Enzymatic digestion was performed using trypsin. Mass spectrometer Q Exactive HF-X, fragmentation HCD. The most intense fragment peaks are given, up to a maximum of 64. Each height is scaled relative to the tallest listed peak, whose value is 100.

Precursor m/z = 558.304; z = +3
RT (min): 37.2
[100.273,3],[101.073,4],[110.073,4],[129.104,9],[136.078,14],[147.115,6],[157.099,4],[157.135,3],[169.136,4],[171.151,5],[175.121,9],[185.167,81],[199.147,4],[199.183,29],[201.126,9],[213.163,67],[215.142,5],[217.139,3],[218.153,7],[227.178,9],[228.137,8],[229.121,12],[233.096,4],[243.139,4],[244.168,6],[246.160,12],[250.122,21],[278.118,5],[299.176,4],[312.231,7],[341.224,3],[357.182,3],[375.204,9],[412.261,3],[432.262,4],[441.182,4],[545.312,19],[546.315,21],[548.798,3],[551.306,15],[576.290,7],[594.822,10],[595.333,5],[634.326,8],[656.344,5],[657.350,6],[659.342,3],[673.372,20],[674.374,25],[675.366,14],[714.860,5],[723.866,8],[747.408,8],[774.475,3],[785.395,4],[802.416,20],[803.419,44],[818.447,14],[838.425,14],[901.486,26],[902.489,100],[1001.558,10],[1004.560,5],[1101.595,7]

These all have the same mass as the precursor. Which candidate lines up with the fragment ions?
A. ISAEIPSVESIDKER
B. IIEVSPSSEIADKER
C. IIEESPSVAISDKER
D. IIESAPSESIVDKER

Choice C (IIEESPSVAISDKER).

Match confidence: almost certain, 99%
Identified fragments: 175.121 y1; 432.262 y3; 634.326 y5; 747.408 y6; 818.447 y7; 1101.595 y10; 551.306 y10++; 594.822 y11++; 659.342 y12++; 723.866 y13++; 227.178 b2; 714.860 y13-H2O++; 199.183 a2
Apparently also in the isolation window: IVVEQGIEAR, charge 2, m/z 557.33; its peaks: 213.163 b2; 246.160 y2; 312.231 b3; 375.204 y3; 545.312 y5; 673.372 y6; 802.416 y7; 901.486 y8